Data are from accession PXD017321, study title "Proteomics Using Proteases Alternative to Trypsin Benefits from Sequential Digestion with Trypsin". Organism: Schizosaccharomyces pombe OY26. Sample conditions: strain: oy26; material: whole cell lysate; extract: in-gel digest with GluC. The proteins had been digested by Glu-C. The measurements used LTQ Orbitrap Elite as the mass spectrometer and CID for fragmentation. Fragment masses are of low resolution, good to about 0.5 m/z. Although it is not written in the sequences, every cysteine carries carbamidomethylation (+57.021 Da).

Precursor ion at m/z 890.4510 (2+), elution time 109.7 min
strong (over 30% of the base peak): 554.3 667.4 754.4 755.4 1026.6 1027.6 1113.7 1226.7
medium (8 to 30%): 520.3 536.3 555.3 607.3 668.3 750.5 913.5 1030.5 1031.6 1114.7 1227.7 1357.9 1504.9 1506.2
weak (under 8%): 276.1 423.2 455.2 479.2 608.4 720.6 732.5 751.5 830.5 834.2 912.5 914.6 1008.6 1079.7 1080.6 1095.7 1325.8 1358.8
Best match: GGPDKVPVYISPFFQE - almost certain, 99%
Modified residues: none
Formula: C85H122N18O24
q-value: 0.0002
Neutral mass: 1778.887 Da
Order taken from the database: G1-K5, P7-V8, P12-F13, Q15-E16
Fragment assignments:
| m/z | ion |
|---|---|
| 276.1 | y2+ |
| 423.2 | y3+ |
| 667.4 | y5+ |
| 754.4 | y6+ |
| 1030.5 | y8+ |
| 1226.7 | y10+ |
| 1325.8 | y11+ |
| 455.2 | b5+ |
| 554.3 | b6+ |
| 750.5 | b8+ |
| 913.5 | b9+ |
| 1026.6 | b10+ |
| 1113.7 | b11+ |
| 1357.9 | b13+ |
| 1504.9 | b14+ |
| 536.3 | b6-H2O+ |
| 732.5 | b8-H2O+ |
| 1008.6 | b10-H2O+ |
| 1095.7 | b11-H2O+ |
| 555.3 | b6+ iso1 |
| 668.3 | y5+ iso1 |
| 751.5 | b8+ iso1 |
| 755.4 | y6+ iso1 |
| 914.6 | b9+ iso1 |
| 1027.6 | b10+ iso1 |
| 1031.6 | y8+ iso1 |
| 1114.7 | b11+ iso1 |
| 1227.7 | y10+ iso1 |
| 1358.8 | b13+ iso1 |